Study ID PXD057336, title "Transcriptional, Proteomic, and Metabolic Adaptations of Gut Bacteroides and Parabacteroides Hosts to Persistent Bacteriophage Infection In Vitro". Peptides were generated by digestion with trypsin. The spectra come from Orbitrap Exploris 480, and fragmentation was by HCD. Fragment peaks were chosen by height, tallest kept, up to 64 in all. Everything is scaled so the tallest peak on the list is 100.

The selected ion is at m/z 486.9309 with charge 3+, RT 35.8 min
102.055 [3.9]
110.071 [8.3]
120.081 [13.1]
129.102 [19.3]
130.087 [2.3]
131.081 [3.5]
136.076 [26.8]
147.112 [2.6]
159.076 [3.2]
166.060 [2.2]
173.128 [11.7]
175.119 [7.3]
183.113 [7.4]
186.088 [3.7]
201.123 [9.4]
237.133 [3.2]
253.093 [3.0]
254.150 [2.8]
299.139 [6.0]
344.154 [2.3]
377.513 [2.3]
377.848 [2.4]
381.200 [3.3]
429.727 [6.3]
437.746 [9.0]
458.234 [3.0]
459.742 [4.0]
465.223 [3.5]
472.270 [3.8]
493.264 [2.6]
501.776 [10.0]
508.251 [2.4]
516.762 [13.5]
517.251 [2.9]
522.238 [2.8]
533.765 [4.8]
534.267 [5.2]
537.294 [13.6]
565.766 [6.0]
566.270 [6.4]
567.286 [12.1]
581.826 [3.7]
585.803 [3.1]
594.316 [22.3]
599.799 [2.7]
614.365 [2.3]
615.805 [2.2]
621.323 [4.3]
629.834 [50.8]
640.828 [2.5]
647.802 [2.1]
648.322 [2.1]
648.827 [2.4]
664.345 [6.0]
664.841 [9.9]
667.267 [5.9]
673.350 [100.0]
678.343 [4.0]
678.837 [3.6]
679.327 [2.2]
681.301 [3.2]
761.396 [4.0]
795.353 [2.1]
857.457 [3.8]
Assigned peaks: 131.081 internal SA-CO, 159.076 internal SA, 173.128 a_2, 175.119 y_1, 183.113 b_2-H2O, 186.088 internal AN, 201.123 b_2, 254.150 b_3-H2O, 344.154 internal SANA, 437.746 y_8^2+, 493.264 y_9-NH3^2+, 501.776 y_9^2+, 537.294 y_10^2+, 567.286 b_6-H2O, 585.803 y_11-NH3^2+, 594.316 y_11^2+, 621.323 y_12-NH3^2+, 629.834 y_12^2+, 664.345 y_13-H2O^2+, 664.841 y_13-NH3^2+, 673.350 y_13^2+, 857.457 y_8-NH3
Candidates, best first: {"ISANAQGSQITGRR": "99%"}
PTMs: none
Elemental formula: C58H103N23O21
Calculated mass: 1457.7699 Da
Precursor error: +0.7 ppm
Intensity explained: 59%
Bond coverage: 7 of 13
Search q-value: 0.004
Observed mass: 1457.771 Da
Order taken from the database: G7-R13